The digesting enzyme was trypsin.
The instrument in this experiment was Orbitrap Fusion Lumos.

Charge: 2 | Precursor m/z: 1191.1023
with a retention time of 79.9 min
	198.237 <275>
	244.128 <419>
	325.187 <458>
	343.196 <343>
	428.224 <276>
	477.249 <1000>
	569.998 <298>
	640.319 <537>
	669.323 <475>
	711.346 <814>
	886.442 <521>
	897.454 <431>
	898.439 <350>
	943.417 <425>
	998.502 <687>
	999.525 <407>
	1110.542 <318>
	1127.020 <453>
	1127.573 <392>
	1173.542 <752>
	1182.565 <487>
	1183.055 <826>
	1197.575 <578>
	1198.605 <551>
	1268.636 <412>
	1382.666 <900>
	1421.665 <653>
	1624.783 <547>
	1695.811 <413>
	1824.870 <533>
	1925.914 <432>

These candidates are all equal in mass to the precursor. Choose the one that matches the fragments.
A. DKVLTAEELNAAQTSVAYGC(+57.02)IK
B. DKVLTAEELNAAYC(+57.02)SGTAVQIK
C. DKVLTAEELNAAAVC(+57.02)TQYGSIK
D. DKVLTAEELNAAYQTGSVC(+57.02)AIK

Answer: A (DKVLTAEELNAAQTSVAYGC(+57.02)IK). The b and y ion matches total 15 for A, 10 for B, 10 for C and 10 for D.

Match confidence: 99%
Assignments: 244.13 = b2 | 325.19 = b3-H2O | 343.20 = b3 | 477.25 = y4 | 640.32 = y5 | 711.35 = y6 | 886.44 = b8 | 897.45 = y8 | 998.50 = y9 | 999.53 = b9 | 1182.57 = parent-NH3++ | 1197.58 = y11 | 1268.64 = y12 | 1382.67 = y13 | 1624.78 = y15 | 1824.87 = y17 | 1925.91 = y18